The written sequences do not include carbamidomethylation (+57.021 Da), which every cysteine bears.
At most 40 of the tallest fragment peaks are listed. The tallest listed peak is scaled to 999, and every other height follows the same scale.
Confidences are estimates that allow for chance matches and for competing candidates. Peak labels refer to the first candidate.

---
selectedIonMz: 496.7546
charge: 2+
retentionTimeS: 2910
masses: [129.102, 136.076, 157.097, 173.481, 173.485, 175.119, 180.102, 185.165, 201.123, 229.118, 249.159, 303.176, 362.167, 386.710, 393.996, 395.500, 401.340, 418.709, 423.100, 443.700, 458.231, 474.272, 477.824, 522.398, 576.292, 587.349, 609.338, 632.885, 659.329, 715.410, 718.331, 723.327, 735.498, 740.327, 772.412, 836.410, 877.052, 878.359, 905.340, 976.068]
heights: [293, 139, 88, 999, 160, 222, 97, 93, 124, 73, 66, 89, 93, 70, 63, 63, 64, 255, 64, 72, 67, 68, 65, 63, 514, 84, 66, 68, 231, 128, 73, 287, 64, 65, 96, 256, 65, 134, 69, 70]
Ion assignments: y(4) 576.29 | a(2) 129.10 | y(5) 723.33 | y(6) 836.41 | y(6)++ 418.71 | y(5)-CH4SO 659.33 | y(1) 175.12 | y(6)-CH4SO 772.41 | y(5)++ 362.17 | y(2) 303.18 | b(2) 157.10 | y(6)-CH4SO++ 386.71
Best candidate: GVIM(ox)CLQR (prob. 99%)
Modified residues: oxidation on M4 | Elemental formula: C40H73N13O12S2 | Share of listed intensity explained: 44% | Bonds covered: 5 of 7 | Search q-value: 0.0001 | Organism: Chlamydomonas reinhardtii | Order not fixed by the main ion series: G1-V2, C5-L6

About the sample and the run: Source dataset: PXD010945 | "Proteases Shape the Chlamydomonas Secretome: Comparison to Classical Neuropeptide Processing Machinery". Organism: Chlamydomonas reinhardtii. Experimental condition: material: soluble secretome of mating gametes; extract: SDS-PAGE gel slice, tryptic digest. Digest: trypsin. The measurements used Orbitrap Fusion as the mass spectrometer and HCD for fragmentation.